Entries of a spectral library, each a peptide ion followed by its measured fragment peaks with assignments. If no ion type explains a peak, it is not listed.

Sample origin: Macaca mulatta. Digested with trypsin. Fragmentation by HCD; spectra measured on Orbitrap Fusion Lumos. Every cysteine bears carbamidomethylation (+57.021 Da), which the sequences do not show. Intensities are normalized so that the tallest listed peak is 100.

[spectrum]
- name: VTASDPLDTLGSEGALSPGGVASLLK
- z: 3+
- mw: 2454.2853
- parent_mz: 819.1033
1414.672  11.35 b15
1344.654  5.38 b14 isotope
1343.644  5.20 b14
1169.684  11.71 y13
1070.543  5.94 b11
1041.629  23.51 y11
1013.517  8.65 b10
995.506  6.54 b10-H2O
928.547  57.08 y10
900.431  7.23 b9
882.431  5.22 b9-H2O
841.515  100.00 y9
799.390  7.67 b8
744.462  18.51 y8
687.439  5.79 y7
684.356  5.97 b7
531.353  8.06 y5
474.220  14.78 b5
464.778  5.71 y10++
460.315  6.02 y4
456.210  6.07 b5-H2O
421.262  27.78 y9++
326.172  7.62 int DPL
311.172  5.52 int PGGV
274.104  5.61 int ASD
254.150  10.17 b3-H2O
201.123  15.26 b2
183.113  7.10 b2-H2O
173.128  9.80 a2
How sure: 99%